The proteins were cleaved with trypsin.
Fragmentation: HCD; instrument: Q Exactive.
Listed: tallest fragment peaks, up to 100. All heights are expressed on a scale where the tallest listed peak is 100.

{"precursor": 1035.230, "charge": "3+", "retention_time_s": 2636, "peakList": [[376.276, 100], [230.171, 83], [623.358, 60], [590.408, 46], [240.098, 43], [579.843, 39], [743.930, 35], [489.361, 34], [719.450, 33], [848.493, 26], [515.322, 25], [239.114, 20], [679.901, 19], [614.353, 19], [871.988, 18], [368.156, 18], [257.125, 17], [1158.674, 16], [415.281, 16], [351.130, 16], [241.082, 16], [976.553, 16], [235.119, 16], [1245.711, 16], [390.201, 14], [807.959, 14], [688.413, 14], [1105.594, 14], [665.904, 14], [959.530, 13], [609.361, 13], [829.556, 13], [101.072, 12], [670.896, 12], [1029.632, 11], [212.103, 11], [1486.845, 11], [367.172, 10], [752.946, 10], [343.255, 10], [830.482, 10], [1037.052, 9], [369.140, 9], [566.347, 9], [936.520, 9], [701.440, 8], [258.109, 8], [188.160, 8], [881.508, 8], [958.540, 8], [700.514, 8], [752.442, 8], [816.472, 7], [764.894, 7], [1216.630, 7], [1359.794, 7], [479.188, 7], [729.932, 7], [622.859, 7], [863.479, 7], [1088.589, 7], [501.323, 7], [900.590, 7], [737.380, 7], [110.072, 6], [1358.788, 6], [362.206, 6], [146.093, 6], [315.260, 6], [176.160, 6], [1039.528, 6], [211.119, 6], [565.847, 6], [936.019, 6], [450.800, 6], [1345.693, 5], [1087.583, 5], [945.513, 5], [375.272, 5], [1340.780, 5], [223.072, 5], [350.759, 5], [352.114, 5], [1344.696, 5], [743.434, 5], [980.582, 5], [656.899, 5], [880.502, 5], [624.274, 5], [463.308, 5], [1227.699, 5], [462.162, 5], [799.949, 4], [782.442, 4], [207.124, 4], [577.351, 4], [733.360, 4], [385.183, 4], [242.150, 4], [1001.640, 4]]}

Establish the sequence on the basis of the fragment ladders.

For the precursor at m/z 1035.230 in charge state 3+, the neutral mass is 3102.668 Da.

Reading from the C-terminal end, the y series starts at water plus a proton (19.018):
y1 376.276: +357.258 = K(+229.16)
y2 489.361: +113.085 = L/I
y3 590.408: +101.047 = T
y4 719.450: +129.042 = E
y5 848.493: +129.043 = E
y6 976.553: +128.060 = Q
y7 1105.594: +129.041 = E
Remainder from the last y ion to MH+: 1998.08 = a gap that this step does not resolve

Starting from a proton (1.007), the b series reads from the N-terminus:
b1 343.255: +342.248 = L/I with the terminal +229.16
b2 700.514: +357.259 = K(+229.16)
b3 829.556: +129.042 = E
b4 900.590: +71.034 = A
b5 1029.632: +129.042 = E
b6 1158.674: +129.042 = E
b7 1245.711: +87.037 = S
b8 1358.788: +113.077 = L/I
b9 1486.845: +128.057 = Q

Across the two ladders, b 1486.845 to the complement of y 1105.594: 512.24 = a gap that this step does not resolve

These steps get as far as [+229.1629]-LK[+229.1629]EAEESLQ<512.24>EQEETLK[+229.1629], leaving the gaps open. Leu and Ile weigh the same, so both are written L.

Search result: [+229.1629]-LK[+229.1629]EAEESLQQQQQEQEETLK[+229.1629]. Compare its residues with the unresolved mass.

512.24 = QQQQ (calculated 512.234)
Total: 3102.665 Da calculated, 3102.668 Da from the precursor.

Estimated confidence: high
Assigned peaks: immonium Q (101.072), cleaved tag (230.171), int QE-H2O (240.098), int LQ (242.150), int QQ (257.125), int QE (258.109), a1 (315.260), b1 (343.255), b2++ (350.759), y1 (376.276), int QQQ (385.183), b3++ (415.281), b4++ (450.800), y2 (489.361), b5++ (515.322), b6++ (579.843), y3 (590.408), b7-H2O++ (614.353), b7++ (623.358), b8-H2O++ (670.896), b8++ (679.901), b2 (700.514), y4-H2O (701.440), y4 (719.450), b9++ (743.930), b10++ (807.959), b3 (829.556), y5-H2O (830.482), y5 (848.493), b11-NH3++ (863.479), b11++ (871.988), b4 (900.590), b12++ (936.019), b12++ M+1 (936.520), y6-H2O (958.540), y6-NH3 (959.530), y6 (976.553), a5 (1001.640), b5 (1029.632), y7-H2O (1087.583), y7-H2O M+1 (1088.589), y7 (1105.594), b6 (1158.674), y8-NH3 (1216.630), b7-H2O (1227.699), b7 (1245.711), b8-H2O (1340.780), y9-NH3 (1344.696), y9-NH3 M+1 (1345.693), b8 (1358.788), b8 M+1 (1359.794), b9 (1486.845)